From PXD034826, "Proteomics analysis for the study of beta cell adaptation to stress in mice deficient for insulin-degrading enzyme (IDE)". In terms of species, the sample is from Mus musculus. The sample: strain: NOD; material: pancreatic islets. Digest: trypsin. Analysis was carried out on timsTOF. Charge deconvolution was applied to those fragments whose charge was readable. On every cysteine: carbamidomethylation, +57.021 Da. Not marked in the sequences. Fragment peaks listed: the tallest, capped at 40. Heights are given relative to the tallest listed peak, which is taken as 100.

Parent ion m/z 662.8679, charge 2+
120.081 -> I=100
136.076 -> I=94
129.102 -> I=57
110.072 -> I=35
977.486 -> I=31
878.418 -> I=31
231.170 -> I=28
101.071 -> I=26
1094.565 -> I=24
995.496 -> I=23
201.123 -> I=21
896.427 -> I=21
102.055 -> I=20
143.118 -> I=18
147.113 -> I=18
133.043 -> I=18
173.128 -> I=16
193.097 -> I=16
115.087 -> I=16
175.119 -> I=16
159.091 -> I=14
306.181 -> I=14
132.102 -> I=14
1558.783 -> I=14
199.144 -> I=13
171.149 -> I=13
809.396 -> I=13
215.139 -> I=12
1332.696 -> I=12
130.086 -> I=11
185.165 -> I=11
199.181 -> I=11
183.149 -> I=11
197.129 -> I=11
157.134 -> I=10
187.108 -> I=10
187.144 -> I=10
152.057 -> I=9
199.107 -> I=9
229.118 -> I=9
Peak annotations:
- 110.072: immonium H
- 977.486: b9-H2O
- 878.418: b8-H2O
- 231.170: y2
- 1094.565: b10
- 995.496: b9
- 896.427: b8
- 133.043: immonium C(cam)
- 132.102: y1
- 809.396: b7
- 199.181: a2
Suggested sequence: LLHDCGLSVVVL
Conf.: strong, 90%
Competing matches: none
Formula: C59H101N15O17S
Monoisotopic mass: 1323.7221 Da
Precursor mass error: -0.6 ppm
Matched intensity: 29%
Bond coverage: 5 of 11
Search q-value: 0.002
Protein: Amine oxidase [flavin-containing] B (Maob, Q8BW75)
Measured neutral mass: 1323.721 Da
Peptide ends: one end was not made by the enzyme
Residues the ladder does not order: L1-L7